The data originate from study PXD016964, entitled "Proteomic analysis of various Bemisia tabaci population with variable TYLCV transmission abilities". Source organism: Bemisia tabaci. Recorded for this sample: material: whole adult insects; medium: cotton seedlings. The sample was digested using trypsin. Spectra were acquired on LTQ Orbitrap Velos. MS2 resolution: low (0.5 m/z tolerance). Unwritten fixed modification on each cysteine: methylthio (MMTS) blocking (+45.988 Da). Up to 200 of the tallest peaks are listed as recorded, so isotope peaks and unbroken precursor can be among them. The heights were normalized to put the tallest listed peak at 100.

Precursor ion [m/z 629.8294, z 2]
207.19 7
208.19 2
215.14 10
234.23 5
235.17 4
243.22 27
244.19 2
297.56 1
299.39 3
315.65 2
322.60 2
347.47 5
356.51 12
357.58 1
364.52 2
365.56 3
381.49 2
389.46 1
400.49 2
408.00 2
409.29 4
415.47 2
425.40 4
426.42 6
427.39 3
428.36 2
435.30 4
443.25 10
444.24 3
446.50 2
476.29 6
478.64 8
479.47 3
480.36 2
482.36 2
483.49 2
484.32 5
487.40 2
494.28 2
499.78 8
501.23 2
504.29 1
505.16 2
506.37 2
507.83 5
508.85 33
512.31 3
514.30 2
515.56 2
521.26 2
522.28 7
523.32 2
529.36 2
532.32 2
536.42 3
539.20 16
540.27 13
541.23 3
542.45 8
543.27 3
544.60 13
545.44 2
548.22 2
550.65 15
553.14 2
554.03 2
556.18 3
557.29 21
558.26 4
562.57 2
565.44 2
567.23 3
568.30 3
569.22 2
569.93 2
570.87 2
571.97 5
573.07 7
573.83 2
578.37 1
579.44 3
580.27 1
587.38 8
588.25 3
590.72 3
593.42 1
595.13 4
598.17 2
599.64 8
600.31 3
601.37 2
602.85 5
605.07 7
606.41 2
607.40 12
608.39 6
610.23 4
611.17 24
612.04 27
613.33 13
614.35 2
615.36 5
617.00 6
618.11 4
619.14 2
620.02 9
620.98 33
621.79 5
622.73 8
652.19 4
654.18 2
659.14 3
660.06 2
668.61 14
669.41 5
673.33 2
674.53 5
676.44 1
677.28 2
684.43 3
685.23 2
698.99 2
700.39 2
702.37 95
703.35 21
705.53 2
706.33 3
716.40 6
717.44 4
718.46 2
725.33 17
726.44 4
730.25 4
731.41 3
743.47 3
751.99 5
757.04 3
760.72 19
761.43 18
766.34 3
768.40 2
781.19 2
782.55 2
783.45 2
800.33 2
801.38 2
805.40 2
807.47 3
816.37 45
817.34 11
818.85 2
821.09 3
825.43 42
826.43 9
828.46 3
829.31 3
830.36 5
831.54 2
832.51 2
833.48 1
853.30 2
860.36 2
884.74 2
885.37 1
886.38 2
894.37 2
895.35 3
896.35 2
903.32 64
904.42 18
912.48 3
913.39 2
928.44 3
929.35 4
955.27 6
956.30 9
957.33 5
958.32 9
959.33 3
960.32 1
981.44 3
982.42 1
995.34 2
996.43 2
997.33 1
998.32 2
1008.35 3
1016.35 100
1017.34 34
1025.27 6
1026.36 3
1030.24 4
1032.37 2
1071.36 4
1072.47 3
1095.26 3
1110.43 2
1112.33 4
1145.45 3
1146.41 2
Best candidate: LELSNPEELSK (99%)
PTMs: none | Formula: C54H91N13O21 | Error: -0.8 ppm | Cleavages seen: 7 of 10 | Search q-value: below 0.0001 | Protein match: Glycine cleavage system H protein (BEMITA_LOCUS2869, A0A9P0A3C0) | Residues: 92-102
Labelled peaks: 1016.35 y9; 702.37 y6; 903.32 y8; 816.37 y7; 1017.34 y9 isotope; 620.98 precursor-H2O(2+); 508.85 y9(2+); 243.22 b2; 703.35 y6 isotope; 557.29 b5; 904.42 y8 isotope; 539.20 b5-H2O; 817.34 y7 isotope; 215.14 a2; 443.25 b4; 499.78 y9-H2O(2+); 476.29 y4; 234.23 y2; 558.26 b5 isotope; 444.24 b4 isotope; 766.34 b7-NH3; 912.48 b8; 783.45 b7